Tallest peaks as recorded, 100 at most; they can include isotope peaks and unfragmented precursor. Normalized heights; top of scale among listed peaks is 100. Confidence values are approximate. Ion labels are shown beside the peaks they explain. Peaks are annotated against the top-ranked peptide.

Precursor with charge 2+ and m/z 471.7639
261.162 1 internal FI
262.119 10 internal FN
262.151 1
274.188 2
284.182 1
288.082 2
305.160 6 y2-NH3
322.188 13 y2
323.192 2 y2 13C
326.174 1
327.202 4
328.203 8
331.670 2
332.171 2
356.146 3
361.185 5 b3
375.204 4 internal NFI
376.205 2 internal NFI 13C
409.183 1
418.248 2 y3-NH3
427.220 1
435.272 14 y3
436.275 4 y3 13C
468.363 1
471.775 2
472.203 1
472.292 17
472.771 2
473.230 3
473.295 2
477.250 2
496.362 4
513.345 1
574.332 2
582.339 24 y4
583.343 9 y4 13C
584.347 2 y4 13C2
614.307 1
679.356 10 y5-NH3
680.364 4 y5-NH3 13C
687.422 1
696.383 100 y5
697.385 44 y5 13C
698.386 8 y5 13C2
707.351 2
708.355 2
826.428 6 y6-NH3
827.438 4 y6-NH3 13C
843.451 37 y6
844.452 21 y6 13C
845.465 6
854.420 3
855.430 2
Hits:
* VFNFIFR (secure, 99%)
Modifications: none | Bond coverage: 5 of 6 | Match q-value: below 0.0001

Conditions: The biological material was derived from Myxococcus xanthus. Cells with biotin 100 µM and cephalexin 35 µg/ml for 4 h; RIPA lysis, streptavidin bead enrichment, on-bead trypsin digest, C18 desalting; nanoLC C18 40 min gradient, Orbitrap Exploris 480, data-dependent acquisition. Proteolysis was carried out with trypsin. For these measurements the instrument was Orbitrap Exploris 480 and fragmentation was done by HCD.